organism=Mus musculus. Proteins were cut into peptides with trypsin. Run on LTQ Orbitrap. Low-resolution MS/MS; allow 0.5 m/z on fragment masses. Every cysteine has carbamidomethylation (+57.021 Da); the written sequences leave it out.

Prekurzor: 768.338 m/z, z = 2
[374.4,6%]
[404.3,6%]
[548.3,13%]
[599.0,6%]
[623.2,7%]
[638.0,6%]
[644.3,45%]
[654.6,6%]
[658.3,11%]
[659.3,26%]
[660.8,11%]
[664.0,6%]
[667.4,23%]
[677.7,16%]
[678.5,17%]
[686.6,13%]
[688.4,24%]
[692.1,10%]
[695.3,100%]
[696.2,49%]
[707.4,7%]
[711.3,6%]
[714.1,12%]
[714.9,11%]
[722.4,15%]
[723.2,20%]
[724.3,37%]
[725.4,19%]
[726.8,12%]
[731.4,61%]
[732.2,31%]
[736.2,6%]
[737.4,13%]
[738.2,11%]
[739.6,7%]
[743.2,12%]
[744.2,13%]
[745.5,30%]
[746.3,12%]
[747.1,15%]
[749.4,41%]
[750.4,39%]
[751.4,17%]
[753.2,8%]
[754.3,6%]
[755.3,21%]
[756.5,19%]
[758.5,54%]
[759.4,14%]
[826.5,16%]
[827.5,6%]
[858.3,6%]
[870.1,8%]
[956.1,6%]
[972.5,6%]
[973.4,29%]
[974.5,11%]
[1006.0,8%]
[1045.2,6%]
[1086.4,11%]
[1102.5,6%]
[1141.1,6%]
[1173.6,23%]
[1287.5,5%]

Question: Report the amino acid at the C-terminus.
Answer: Lysine, i.e. K.

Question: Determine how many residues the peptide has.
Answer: A total of 13 residues.

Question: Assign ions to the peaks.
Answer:
404.3 y3
548.3 y5
695.3 y6
826.5 y7
973.4 y8
1086.4 y9
1173.6 y10
667.4 y11++
692.1 b6-H2O or b12++
696.2 y6 M+1
827.5 y7 M+1
974.5 y8 M+1

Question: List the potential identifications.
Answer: SDCSLFMFGSHNK(+6) - 0.99